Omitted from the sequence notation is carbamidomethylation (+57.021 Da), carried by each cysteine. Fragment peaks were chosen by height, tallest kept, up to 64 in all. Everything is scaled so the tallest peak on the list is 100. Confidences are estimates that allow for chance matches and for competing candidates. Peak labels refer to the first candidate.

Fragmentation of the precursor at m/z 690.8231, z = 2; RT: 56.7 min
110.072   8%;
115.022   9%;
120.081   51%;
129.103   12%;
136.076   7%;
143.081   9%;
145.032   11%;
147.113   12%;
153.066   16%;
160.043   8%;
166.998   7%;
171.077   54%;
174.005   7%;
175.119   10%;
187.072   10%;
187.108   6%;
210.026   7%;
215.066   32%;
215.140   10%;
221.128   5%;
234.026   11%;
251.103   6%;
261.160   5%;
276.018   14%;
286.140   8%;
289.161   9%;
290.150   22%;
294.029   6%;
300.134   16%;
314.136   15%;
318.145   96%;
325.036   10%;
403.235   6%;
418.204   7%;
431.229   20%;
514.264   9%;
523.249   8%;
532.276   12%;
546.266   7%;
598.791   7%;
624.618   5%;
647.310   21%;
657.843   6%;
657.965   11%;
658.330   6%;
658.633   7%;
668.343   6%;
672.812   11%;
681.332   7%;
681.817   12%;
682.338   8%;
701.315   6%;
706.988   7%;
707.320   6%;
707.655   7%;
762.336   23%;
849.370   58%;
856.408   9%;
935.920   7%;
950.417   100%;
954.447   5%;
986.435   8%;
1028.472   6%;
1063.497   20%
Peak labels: 120.08 [imm F]; 143.08 [a2]; 153.07 [b2-H2O]; 171.08 [b2]; 175.12 [y1]; 187.07 [internal-EG]; 215.14 [internal-LT]; 261.16 [internal-FL]; 289.16 [y3]; 290.15 [a3]; 300.13 [b3-H2O]; 318.15 [b3]; 403.24 [a4]; 418.20 [y4]; 431.23 [b4]; 514.26 [b5-H2O]; 523.25 [y10-H2O^2]; 532.28 [b5]; 546.27 [y5]; 647.31 [y6]; 681.82 [prec-H2O^2]; 762.34 [y7]; 849.37 [y8]; 950.42 [y9]; 1063.50 [y10]
Likeliest peptide: [Acetyl]-AGFLTSDTQEGGR
Confidence: 0.85
PTMs: acetylation on the N-terminus
Matched intensity: 64%
Source protein: Basement membrane-specific heparan sulfate proteoglycan core protein (WBGene00099475, A0A8R1YA67)
Location: 1407-1419
Organism: Pristionchus pacificus
Neutral mass: 1379.632 Da
Stretches of unproven order: A1-G2

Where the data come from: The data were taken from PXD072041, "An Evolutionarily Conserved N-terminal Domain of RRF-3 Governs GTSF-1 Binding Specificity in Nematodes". The study's record names Caenorhabditis briggsae and Pristionchus pacificus. Experimental condition: material: whole animals (gravid adults); genotype: wild type; treatment: IgG control (rabbit IgG); time: adult; extract: immunoprecipitation. Protease for the digest: trypsin. Instrument and fragmentation method: Q Exactive Plus, HCD.